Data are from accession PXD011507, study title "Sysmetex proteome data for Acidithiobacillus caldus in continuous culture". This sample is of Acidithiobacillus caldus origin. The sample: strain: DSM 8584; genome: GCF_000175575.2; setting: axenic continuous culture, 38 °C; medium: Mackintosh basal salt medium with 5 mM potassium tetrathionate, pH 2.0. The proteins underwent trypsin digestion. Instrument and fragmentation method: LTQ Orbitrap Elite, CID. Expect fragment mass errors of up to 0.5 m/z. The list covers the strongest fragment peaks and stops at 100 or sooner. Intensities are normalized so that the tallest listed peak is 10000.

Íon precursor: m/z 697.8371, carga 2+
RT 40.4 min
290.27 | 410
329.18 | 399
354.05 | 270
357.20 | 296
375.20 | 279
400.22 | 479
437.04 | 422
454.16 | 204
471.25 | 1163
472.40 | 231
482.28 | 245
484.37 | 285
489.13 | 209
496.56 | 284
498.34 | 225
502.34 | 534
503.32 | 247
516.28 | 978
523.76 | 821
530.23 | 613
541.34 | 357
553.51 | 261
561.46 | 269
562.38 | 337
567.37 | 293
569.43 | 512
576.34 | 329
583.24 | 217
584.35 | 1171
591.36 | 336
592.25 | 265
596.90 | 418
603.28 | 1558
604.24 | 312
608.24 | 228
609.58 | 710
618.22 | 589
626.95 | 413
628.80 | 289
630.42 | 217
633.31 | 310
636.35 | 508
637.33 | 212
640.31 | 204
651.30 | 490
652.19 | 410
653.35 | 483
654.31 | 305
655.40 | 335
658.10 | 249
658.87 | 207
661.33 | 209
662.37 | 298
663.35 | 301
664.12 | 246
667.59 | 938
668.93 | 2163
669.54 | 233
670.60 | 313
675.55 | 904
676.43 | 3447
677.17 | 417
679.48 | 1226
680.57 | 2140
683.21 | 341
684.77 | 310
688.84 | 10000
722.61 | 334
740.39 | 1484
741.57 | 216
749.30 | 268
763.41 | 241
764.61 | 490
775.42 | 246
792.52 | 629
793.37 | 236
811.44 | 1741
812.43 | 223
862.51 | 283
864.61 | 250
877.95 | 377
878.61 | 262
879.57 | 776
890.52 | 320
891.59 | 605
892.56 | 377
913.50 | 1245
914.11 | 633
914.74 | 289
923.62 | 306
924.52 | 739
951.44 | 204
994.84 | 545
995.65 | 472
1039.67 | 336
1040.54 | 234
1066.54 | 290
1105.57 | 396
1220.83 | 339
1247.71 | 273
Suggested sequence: [+43.0058]-VQEALAHSPEDR - 85% or something else - 15%
PTMs: carbamylation on the N-terminus; Calculated monoisotopic mass: 1393.6586 Da; Error: +0.7 ppm; Explained intensity: 39%; Backbone bonds with an ion: 7 of 11; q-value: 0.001; Source protein: Uncharacterized protein (BAE27_11745, A0A1E7YKJ9); Protein positions: 274-285; Taxon: Acidithiobacillus caldus; Measured neutral mass: 1393.660 Da; Order not fixed by the main ion series: V1-E3, P9-E10, D11-R12
Fragment annotation: 688.84 -> prec-H2O++; 811.44 -> y7; 603.28 -> y5; 740.39 -> y6; 584.35 -> b5; 471.25 -> b4; 516.28 -> y4; 879.57 -> b8; 924.52 -> y8; 792.52 -> b7; 400.22 -> b3; 290.27 -> y2; 1105.57 -> b10; 655.40 -> b6; 604.24 -> y5 M+1; 567.37 -> b5-NH3; 862.51 -> b8-NH3; 775.42 -> b7-NH3; 472.40 -> b4 M+1; 812.43 -> y7 M+1; 741.57 -> y6 M+1